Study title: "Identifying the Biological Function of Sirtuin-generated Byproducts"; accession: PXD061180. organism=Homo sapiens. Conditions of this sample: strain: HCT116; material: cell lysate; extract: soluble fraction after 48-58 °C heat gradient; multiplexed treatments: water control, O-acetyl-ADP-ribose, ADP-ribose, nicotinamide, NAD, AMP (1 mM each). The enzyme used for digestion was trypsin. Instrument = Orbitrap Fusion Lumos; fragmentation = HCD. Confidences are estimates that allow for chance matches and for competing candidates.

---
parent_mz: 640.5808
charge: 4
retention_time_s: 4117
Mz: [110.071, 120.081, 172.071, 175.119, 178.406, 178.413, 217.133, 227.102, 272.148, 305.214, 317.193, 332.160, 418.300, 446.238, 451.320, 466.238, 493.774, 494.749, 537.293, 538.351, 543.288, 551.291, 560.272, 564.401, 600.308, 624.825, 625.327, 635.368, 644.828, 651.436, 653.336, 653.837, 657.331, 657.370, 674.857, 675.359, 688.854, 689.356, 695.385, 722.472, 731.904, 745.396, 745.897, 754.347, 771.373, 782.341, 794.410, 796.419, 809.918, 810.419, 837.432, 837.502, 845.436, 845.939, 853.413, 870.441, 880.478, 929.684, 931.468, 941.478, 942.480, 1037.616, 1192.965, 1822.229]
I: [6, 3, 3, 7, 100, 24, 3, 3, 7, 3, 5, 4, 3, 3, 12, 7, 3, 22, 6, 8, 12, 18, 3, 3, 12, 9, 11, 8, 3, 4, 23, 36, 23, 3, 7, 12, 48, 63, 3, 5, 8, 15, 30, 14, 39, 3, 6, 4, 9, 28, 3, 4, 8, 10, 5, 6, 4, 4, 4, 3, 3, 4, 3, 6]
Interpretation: (tmtpro)-NFGGNHGLFGALEAVNGGPEAAR
Certainty: 0.99
Lower-ranked matches: nothing close
Error: -0.4 ppm | Protein match: Alpha-N-acetylglucosaminidase (NAGLU, P54802) | Protein positions: 409-431 | Observed mass: 2558.294 Da | Peptide ends: one end was not made by the enzyme | Order taken from the database: N1-N5
Marked peaks: 689.356 b11 2+ iso1, 688.854 b11 2+, 771.373 y8, 653.837 b10 2+ iso1, 657.331 y7, 653.336 b10 2+, 494.749 b7 2+, 551.291 b8 2+, 745.396 b12 2+, 754.347 y8-NH3, 600.308 y6, 543.288 y5, 625.327 b9 2+ iso1, 845.939 b14 2+ iso1, 809.918 b13 2+, 624.825 b9 2+, 845.436 b14 2+, 272.148 y5 2+, 466.238 b6 2+, 175.119 y1, 870.441 y9, 794.410 b5, 110.071 H immonium, 317.193 y3, 853.413 y9-NH3, 931.468 b6, 227.102 int(PE), 446.238 y4, 305.214 whole tag, 942.480 y10 iso1, 172.071 int(GN), 644.828 b10-NH3 2+, 941.478 y10, 120.081 F immonium